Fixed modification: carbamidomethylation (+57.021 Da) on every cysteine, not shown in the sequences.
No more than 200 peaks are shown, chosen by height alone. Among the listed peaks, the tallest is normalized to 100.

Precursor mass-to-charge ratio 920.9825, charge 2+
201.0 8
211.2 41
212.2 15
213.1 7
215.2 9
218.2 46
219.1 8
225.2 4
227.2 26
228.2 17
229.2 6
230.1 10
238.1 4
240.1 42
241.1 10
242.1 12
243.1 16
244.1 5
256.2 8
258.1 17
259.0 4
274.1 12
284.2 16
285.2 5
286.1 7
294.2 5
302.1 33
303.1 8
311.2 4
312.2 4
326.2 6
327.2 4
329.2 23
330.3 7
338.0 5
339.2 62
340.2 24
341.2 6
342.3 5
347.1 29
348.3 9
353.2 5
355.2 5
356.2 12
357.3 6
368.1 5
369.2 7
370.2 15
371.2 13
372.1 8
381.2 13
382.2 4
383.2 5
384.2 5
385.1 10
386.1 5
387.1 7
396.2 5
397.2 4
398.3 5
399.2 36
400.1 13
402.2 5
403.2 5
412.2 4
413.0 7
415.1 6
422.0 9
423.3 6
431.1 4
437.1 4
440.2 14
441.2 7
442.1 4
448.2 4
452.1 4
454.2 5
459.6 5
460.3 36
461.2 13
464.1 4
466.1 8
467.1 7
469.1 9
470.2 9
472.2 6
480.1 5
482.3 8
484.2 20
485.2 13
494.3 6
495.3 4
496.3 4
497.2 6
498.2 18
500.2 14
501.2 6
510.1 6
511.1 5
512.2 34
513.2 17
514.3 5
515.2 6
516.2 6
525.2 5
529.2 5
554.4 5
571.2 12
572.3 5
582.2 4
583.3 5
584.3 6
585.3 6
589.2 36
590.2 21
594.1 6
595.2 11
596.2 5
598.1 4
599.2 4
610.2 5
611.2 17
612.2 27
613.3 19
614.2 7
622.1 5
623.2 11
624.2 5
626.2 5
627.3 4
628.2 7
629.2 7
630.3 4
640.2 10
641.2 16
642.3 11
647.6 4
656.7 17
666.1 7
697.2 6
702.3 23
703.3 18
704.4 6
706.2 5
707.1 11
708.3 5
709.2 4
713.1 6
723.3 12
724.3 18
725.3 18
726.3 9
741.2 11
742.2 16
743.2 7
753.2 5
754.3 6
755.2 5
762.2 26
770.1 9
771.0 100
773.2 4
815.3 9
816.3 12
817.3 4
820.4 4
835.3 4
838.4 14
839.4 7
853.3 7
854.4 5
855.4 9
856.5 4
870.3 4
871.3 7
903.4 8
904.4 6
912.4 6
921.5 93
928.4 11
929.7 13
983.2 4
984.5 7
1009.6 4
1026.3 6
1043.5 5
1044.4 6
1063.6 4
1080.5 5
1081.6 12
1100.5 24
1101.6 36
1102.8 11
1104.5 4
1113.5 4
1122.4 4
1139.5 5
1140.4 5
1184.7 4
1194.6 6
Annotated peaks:
y2 +KA: 218.2
y3 +E: 347.1
y4 +I: 460.3
y5 +E: 589.2
y6 +L: 702.3
y7 +L: 815.3
y8 +L: 928.4
y10 +GD: 1100.5
b3 +N(deam)GE: 302.1
b4 +P: 399.2
b5 +I: 512.2
b6 +Q: 640.2
b7 +T: 741.2
b11: 1139.5
b3-H2O: 284.2
b4-H2O: 381.2
b6-NH3: 623.2
b7-H2O: 723.3
b7-NH3: 724.3
a3: 274.1
a5: 484.2
a6: 612.2
b4 M+1: 400.1
y4 M+1: 461.2
b6-NH3 M+1: 624.2
Sequence: N(deam)GEPIQTGDLLLEIEKA
Assignment confidence: good
Other possibilities: none close
Modifications: deamidation on N1
Chemical formula: C80H133N19O30
Theoretical neutral mass: 1839.9466 Da
Protein: Pyruvate carboxylase (pyc, Q9KWU4)
Residues: 1132-1148
Species: Bacillus subtilis
Stretches of unproven order: N1-E3, G8-D9, K16-A17

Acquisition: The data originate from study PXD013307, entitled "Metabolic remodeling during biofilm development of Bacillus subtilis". Derived from Bacillus subtilis subsp. subtilis NCIB 3610 = ATCC 6051 = DSM 10. Sample details: strain: NCIB 3610; material: pellicle biofilm cells; time: 32 h. The protease used was trypsin. Fragmentation was done with HCD. MS2 resolution: low (0.5 m/z tolerance).